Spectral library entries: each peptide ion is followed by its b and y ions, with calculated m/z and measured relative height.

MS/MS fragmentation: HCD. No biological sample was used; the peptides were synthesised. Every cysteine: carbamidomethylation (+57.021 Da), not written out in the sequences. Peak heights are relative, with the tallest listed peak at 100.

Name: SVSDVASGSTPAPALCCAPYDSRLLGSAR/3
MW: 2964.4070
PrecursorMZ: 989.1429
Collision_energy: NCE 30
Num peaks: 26
175.1190 12 y1
187.1077 26 b2
246.1561 3 y2
274.1397 8 b3
389.1667 26 b4
430.2591 4 y8^2+
488.2351 6 b5
503.2936 3 y5
559.2722 4 b6
616.3777 4 y6
617.8306 4 y11^2+
733.3644 5 y13^2+
813.3798 7 y14^2+
859.5108 41 y8
869.9218 3 y15^2+
953.9667 22 y17^2+
989.4853 100 y18^2+
1038.0117 80 y19^2+
1088.5355 13 y20^2+
1132.0515 10 y21^2+
1160.5623 36 y22^2+
1204.0782 47 y23^2+
1234.6538 4 y11
1239.5968 35 y24^2+
1289.1311 6 y25^2+
1390.1605 3 y27^2+

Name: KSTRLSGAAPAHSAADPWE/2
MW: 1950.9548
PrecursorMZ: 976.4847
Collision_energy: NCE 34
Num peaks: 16
148.0604 6 y1
159.0946 9 W immonium
334.1397 47 y2
431.1925 100 y3
546.2195 11 y4
589.3254 28 b12^2+
632.8415 36 b13^2+
668.3600 17 b14^2+
703.8786 15 b15^2+
761.3920 74 b16^2+
801.4577 14 b8
872.4948 52 b9
912.4372 14 y18^2+
1040.5847 50 b11
1177.6437 11 b12
1521.7769 15 b16

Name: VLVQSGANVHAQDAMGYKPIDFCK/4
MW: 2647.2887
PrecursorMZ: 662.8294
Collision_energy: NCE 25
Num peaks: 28
147.1128 8 y1
213.1598 70 b2
307.1435 3 y2
312.2282 11 b3
390.1915 3 y6^2+
440.2867 3 b4
454.2119 9 y3
564.2813 3 y9^2+
569.2388 2 y4
594.2764 7 y15^3+
627.2992 3 y16^3+
629.8016 5 y10^2+
656.3317 26 b19^3+
665.3135 13 y17^3+
665.3201 13 y11^2+
688.9925 4 y18^3+
707.9997 28 y19^3+
737.0104 100 y20^3+
779.3756 17 y6
779.6965 63 y21^3+
786.8629 3 y13^2+
812.7194 100 y22^3+
822.3815 7 y14^2+
850.4140 11 y23^3+
871.4200 4 b17^2+
890.9109 11 y15^2+
1061.4958 5 y19^2+
1105.0118 12 y20^2+

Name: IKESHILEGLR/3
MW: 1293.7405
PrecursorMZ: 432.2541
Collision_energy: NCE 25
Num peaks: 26
175.1190 3 y1
242.1863 4 b2
288.2030 1 y2
294.1792 2 y5^2+
298.1635 8 b5^2+
345.2245 12 y3
350.7213 3 y6^2+
354.7056 10 b6^2+
371.2289 1 b3
411.2476 5 b7^2+
419.2507 12 y7^2+
458.2609 1 b4
462.7667 12 y8^2+
474.2671 29 y4
475.7689 3 b8^2+
504.2797 1 b9^2+
527.2880 60 y9^2+
587.3511 51 y5
591.3355 100 y10^2+
595.3198 26 b5
700.4352 13 y6
708.4039 5 b6
837.4941 3 y7
924.5261 3 y8
1007.5520 1 b9
1053.5687 2 y9

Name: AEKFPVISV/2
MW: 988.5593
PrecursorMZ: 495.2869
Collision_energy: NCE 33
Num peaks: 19
118.0863 27 y1
201.0870 6 b2
205.1183 100 y2
287.1552 4 b5^2+
318.2024 4 y3
329.1819 8 b3
336.6894 1 b6^2+
393.2314 1 b7^2+
417.2708 1 y4
436.7475 1 b8^2+
476.2504 26 b4
514.3235 5 y5
573.3031 7 b5
661.3920 1 y6
672.3715 27 b6
785.4556 8 b7
789.4869 4 y7
872.4876 1 b8
918.5295 1 y8

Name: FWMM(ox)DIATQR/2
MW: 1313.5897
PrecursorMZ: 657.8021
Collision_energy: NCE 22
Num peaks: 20
175.1190 6 y1
303.1775 6 y2
334.1550 67 b2
404.2252 17 y3
425.7080 1 y7^2+
465.1955 11 b3
475.2623 30 y4
491.2282 36 y8^2+
584.2679 28 y9^2+
588.3464 11 y5
612.2309 8 b4
703.3734 25 y6
727.2578 6 b5
840.3419 12 b6
850.4088 39 y7
911.3790 6 b7
981.4492 100 y8
1012.4267 2 b8
1140.4852 1 b9
1167.5286 2 y9